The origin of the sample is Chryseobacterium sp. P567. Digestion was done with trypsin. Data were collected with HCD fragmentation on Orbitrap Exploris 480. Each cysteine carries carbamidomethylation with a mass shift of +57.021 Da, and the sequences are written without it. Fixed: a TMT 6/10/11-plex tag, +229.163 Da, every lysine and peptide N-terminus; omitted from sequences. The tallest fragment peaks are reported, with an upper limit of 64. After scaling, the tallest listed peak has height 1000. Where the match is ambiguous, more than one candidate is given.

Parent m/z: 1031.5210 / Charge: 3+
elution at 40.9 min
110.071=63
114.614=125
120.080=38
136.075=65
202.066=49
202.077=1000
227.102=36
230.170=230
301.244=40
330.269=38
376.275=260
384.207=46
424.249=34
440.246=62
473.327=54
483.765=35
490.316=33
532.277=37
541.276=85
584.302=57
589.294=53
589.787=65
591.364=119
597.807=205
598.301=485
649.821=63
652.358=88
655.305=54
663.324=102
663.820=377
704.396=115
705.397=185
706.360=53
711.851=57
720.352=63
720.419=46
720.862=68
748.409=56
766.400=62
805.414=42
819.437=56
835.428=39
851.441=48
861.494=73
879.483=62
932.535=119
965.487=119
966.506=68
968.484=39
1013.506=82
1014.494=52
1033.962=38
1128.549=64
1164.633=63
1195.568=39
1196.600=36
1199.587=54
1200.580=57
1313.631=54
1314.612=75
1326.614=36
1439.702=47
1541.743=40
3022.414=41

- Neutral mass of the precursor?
  3091.541 Da. Working: subtract the proton mass 1.00728 from the m/z, then multiply by 3.

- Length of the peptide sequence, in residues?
  Length: 24 residues.

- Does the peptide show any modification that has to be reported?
  Yes, this peptide has deamidation on N8.

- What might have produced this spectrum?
  - GHLDNISN(+0.98)NMLIGAVNAYNMETNK: 85%
- GHLDNISNN(+0.98)MLIGAVNAYNMETNK: 15%

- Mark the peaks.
  110.071,H immonium
136.075,Y immonium
230.170,tag ion
376.275,y1
424.249,b2
440.246,b6^2+
483.765,b7^2+
490.316,y2
532.277,b8-H2O^2+
541.276,b8^2+
589.294,b9-H2O^2+
589.787,b9-NH3^2+
591.364,y3
598.301,b9^2+
652.358,b4
655.305,b10-NH3^2+
663.820,b10^2+
711.851,b11-NH3^2+
720.352,b11^2+
766.400,b5
805.414,b13^2+
851.441,y5
879.483,b6
965.487,y6
966.506,b7
1128.549,y7
1195.568,b9
1199.587,y8
1313.631,y9
1326.614,b10
1439.702,b11

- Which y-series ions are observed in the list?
  y1, y2, y3, y5, y6, y7, y8 and y9.

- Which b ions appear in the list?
  b2, b4, b5, b6, b7, b8, b9, b10, b11 and b13.